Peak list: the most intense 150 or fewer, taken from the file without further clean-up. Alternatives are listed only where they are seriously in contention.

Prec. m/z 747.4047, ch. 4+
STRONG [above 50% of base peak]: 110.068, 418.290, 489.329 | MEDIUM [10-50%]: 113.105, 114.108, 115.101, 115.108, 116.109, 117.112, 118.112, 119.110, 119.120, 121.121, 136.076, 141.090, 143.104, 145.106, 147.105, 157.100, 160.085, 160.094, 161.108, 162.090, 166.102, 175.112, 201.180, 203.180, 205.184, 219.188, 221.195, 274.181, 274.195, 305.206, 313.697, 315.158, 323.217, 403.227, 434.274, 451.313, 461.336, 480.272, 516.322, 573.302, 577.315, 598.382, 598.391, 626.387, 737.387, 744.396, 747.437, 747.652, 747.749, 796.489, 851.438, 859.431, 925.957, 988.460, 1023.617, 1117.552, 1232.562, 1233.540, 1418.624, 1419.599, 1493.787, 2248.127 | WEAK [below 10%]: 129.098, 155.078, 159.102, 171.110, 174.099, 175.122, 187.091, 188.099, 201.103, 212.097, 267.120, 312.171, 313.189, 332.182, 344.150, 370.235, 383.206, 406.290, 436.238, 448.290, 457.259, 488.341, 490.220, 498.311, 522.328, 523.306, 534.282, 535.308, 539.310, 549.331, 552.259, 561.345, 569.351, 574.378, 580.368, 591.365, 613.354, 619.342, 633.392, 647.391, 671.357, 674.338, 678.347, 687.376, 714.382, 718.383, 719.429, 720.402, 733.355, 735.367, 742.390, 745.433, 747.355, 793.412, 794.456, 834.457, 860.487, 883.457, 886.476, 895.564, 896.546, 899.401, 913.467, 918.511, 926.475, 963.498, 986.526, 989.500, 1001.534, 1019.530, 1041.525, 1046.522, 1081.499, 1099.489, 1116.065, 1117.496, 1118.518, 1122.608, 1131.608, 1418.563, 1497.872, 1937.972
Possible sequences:
  [iTRAQ8plex]-LAHLGVQIK[iTRAQ8plex]GEDEEDNNLEVR | 0.99
Formula: C114[13C]14H212N36[15N]2O43
Monoisotopic mass: 2985.5981 Da
Mass error: -2.8 ppm
Share of listed intensity explained: 43%
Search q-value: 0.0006
Source protein: Dolichyl-diphosphooligosaccharide--protein glycosyltransferase subunit 1 (Rpn1, Q91YQ5)
Protein positions: 82-102
Taxon: Mus musculus
Residues the ladder does not order: G10-E11
Interpreted peaks: 110.07 is Imm-H | 113.11 is tag reporter | 114.11 is tag reporter | 115.10 is tag reporter | 115.11 is tag reporter | 116.11 is tag reporter | 117.11 is tag reporter | 118.11 is tag reporter | 119.11 is tag reporter | 119.12 is tag reporter | 121.12 is tag reporter | 175.12 is y1 | 274.18 is y2 | 313.70 is b3^2+ | 370.24 is b4^2+ | 403.23 is y3 | 418.29 is b1 | 448.29 is b6^2+ | 461.34 is a2 | 489.33 is b2 | 498.31 is y4-H2O | 516.32 is y4 | 598.39 is a3 | 626.39 is b3 | 744.40 is y6 | 796.49 is b5 | 859.43 is y7 | 895.56 is b6 | 925.96 is y13^2+ | 988.46 is y8 | 1023.62 is b7 | 1046.52 is y15^2+ | 1099.49 is y9-H2O | 1116.07 is y17-NH3^2+ | 1117.50 is y9 | 1232.56 is y10 | 1418.62 is y12 | 1493.79 is precursor^2+ | 2248.13 is y17

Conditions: The sample originates from Mus musculus. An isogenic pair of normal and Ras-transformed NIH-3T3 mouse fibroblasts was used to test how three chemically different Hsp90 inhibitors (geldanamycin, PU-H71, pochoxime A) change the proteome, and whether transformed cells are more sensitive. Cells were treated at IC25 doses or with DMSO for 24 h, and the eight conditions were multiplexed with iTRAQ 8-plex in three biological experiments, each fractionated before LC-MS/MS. Experimental condition: material: cultured fibroblast cells; time: 24 h treatment; medium: DMEM with 10% fetal bovine serum; mixed in run: normal NIH-3T3 and Ras-transformed NIH-3T3 cells treated with vehicle (DMSO), geldanamycin, PU-H71 or pochoxime A. Protease: trypsin. Instrument of acquisition: TripleTOF 5600.